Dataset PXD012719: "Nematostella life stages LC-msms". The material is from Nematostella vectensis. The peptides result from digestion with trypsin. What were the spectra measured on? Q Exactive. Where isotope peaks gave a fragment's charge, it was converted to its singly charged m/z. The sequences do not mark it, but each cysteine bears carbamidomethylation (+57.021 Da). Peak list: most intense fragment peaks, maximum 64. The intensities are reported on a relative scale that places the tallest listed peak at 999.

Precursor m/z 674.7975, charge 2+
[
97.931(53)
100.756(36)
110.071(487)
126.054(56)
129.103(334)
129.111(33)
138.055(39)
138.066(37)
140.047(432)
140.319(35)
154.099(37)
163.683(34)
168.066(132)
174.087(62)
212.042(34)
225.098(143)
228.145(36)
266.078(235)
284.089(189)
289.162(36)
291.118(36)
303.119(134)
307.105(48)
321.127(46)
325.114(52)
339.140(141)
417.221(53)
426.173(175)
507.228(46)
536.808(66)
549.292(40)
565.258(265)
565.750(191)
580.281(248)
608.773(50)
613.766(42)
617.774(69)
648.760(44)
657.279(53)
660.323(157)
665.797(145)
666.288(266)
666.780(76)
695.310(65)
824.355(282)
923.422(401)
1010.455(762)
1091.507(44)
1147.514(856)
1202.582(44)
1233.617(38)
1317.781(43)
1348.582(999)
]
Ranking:
  NSHSVEDYQGGR [99%]
Modified residues: none
Chemical formula: C54H81N19O22
Error: +0.1 ppm
Intensity explained: 68%
Backbone bonds with an ion: 9 of 11
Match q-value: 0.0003
Protein: protein disulfide-isomerase (NEMVEDRAFT_v1g117546, A7SGL1)
Residues: 233-244
Taxon: Nematostella vectensis
Precursor neutral mass: 1347.580 Da
Order not fixed by the main ion series: G10-R12
Peaks accounted for: 110.07: Imm-H | 174.09: a2 | 225.10: internal SH | 289.16: y3 | 321.13: b3-H2O | 339.14: b3 | 417.22: y4 | 426.17: b4 | 507.23: b5-H2O | 565.26: y10-H2O^2 | 565.75: y10-NH3^2 | 580.28: y5 | 608.77: y11-H2O^2 | 617.77: y11^2 | 665.80: precursor-H2O^2 | 666.29: precursor-NH3^2 | 695.31: y6 | 824.36: y7 | 923.42: y8 | 1010.46: y9 | 1147.51: y10 | 1348.58: precursor